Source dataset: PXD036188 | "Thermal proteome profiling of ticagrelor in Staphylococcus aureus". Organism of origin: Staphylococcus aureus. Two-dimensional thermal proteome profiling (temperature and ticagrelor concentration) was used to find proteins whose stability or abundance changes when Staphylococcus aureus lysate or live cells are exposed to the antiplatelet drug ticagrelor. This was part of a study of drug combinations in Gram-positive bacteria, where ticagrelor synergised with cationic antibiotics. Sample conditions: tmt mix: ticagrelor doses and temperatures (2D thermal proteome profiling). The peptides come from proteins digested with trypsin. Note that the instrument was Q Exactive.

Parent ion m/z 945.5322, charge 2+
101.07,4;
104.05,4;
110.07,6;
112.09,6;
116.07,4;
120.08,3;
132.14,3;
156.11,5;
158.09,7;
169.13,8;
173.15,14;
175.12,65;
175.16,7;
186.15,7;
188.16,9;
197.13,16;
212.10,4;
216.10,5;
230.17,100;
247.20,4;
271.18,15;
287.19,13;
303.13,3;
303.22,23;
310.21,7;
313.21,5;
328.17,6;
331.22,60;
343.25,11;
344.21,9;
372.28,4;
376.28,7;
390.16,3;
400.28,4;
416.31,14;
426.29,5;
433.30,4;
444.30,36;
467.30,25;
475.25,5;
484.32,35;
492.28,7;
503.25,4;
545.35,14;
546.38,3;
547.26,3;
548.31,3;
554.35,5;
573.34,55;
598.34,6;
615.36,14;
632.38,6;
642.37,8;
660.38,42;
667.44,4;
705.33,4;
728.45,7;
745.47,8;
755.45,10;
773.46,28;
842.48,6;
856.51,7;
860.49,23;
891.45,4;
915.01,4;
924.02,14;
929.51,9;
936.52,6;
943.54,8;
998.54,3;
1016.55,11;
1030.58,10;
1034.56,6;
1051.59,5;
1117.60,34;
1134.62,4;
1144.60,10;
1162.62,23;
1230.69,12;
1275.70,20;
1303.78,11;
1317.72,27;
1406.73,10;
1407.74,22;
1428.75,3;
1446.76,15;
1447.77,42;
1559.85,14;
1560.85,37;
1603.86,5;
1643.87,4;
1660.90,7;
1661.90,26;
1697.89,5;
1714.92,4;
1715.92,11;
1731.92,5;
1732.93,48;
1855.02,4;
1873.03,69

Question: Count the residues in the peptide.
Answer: 15 amino acid residues.

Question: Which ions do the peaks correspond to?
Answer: 101.07 -> imm. Q, 104.05 -> imm. M, 112.09 -> imm. R-NH3, 158.09 -> y1-NH3, 169.13 -> PV-CO internal, 175.12 -> y1, 197.13 -> PV internal, 216.10 -> SQ internal, 230.17 -> intact tag, 271.18 -> y2-NH3, 303.13 -> SSQ internal, 303.22 -> a1, 310.21 -> PVI internal, 328.17 -> MPV internal, 331.22 -> b1, 390.16 -> SSSQ internal, 416.31 -> a2, 426.29 -> b2-H2O, 444.30 -> b2, 467.30 -> y4-NH3, 484.32 -> y4, 545.35 -> a3, 573.34 -> b3, 598.34 -> y5-NH3, 615.36 -> y5, 642.37 -> b4-H2O, 660.38 -> b4, 728.45 -> y6, 745.47 -> a5, 755.45 -> b5-H2O, 773.46 -> b5, 842.48 -> b6-H2O, 856.51 -> y7, 860.49 -> b6, 929.51 -> b7-H2O, 936.52 -> p-H2O 2+, 943.54 -> y8, 1016.55 -> b8-H2O, 1030.58 -> y9, 1034.56 -> b8, 1117.60 -> y10, 1134.62 -> a9, 1144.60 -> b9-H2O, 1162.62 -> b9, 1230.69 -> y11, 1275.70 -> b10, 1317.72 -> y12, 1406.73 -> b11, 1428.75 -> y13-H2O, 1446.76 -> y13, 1559.85 -> y14

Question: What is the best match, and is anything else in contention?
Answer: [+229.1629]-TLESISSSQIMPVIR
Estimated confidence: 99%
Alternatives: none in contention

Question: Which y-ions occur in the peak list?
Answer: y1, y4, y5, y6, y7, y8, y9, y10, y11, y12, y13 and y14.